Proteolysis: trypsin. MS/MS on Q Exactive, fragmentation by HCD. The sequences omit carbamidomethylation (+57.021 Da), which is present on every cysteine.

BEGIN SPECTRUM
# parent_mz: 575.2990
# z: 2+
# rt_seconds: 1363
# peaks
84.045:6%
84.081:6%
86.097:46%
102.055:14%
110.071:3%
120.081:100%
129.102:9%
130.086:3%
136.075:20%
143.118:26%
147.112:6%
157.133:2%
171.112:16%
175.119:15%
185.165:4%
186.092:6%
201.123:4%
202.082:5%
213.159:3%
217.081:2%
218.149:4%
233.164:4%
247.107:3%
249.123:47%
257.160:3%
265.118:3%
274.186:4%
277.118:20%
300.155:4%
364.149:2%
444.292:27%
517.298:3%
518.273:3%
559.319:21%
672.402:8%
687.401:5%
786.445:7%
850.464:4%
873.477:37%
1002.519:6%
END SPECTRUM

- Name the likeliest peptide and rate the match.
  FESNIDGLVR
Chance of being right: 0.99

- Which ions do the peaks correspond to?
  F immonium (120.08) | a2 (249.12) | L/I immonium (86.10) | y8 (873.48) | y4 (444.29) | int GL-CO (143.12) | y5 (559.32) | b2 (277.12) | int GL (171.11) | y1 (175.12) | E immonium (102.06) | y6 (672.40) | y7 (786.45) | E-H2O immonium (84.05) | y9 (1002.52) | int SN (202.08) | int LV-CO (185.17) | y2 (274.19) | int LV (213.16) | y2-NH3 (257.16) | int ES (217.08) | b3 (364.15)

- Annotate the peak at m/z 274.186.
  The ion y2 accounts for m/z 274.186: the last 2 residues (VR), charge 1+.